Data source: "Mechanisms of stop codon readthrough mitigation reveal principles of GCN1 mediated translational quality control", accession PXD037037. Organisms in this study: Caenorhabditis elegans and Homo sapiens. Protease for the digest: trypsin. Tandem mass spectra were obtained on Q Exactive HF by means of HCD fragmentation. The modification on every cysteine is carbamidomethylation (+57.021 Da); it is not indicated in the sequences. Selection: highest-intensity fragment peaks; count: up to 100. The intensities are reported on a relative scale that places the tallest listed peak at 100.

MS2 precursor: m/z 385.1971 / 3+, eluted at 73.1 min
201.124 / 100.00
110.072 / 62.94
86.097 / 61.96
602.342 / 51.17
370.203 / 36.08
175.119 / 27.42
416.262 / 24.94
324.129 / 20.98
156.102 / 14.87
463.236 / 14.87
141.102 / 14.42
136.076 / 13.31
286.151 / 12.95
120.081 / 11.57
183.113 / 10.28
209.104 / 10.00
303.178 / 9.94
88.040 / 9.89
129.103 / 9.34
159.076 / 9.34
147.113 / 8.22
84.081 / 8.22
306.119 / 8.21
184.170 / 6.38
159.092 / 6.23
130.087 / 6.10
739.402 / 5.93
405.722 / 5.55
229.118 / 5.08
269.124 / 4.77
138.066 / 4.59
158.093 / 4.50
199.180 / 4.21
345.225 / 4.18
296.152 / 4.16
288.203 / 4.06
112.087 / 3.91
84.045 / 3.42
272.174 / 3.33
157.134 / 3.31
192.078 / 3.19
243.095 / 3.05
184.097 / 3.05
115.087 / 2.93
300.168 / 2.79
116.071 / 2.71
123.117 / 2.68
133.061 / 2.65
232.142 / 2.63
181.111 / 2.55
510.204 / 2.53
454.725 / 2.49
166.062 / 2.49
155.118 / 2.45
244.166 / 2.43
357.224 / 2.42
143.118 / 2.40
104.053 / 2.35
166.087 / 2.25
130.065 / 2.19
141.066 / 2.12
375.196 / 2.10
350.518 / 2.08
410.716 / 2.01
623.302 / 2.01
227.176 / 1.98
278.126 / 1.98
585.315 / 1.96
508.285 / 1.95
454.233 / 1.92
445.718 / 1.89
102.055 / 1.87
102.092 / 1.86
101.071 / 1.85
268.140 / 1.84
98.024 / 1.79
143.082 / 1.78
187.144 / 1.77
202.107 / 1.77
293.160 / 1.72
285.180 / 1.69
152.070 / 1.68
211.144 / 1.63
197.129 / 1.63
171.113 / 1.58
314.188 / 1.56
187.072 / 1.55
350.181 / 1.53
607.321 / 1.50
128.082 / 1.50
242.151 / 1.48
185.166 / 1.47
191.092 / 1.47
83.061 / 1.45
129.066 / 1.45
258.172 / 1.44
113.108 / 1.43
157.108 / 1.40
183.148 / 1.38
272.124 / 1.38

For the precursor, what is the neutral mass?
1152.569 Da [(m/z − 1.00728) × 3].

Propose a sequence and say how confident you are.
DIDAHWIQR
Match confidence: secure, 99%

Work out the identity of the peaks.
175.12 y1, 303.18 y2, 416.26 y3, 602.34 y4, 739.40 y5, 370.20 y5^2, 405.72 y6^2, 463.24 y7^2, 229.12 b2, 157.11 y1-H2O, 158.09 y1-NH3, 286.15 y2-NH3, 585.32 y4-NH3, 293.16 y4-NH3^2, 454.23 y7-H2O^2, 454.73 y7-NH3^2, 88.04 a1, 201.12 a2, 159.08 DA-CO internal, 181.11 AH-CO internal, 187.07 DA internal, 209.10 AH internal, 242.15 IQ internal, 324.13 DAH internal, 84.05 immonium Q-NH3, 86.10 immonium L/I, 101.07 immonium Q, 110.07 immonium H, 112.09 immonium R-NH3, 159.09 immonium W

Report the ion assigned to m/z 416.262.
Identity of m/z 416.262: y3 - the last 3 residues (IQR), charge 1+.

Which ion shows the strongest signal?
The m/z 201.124 peak is a2, meaning the first 2 residues (DI), charge 1+, minus CO.

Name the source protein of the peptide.
U5 small nuclear ribonucleoprotein 200 kDa helicase (snrp-200, Q9U2G0, Caenorhabditis elegans), residues 259 to 267.

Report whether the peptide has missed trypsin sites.
No site was missed.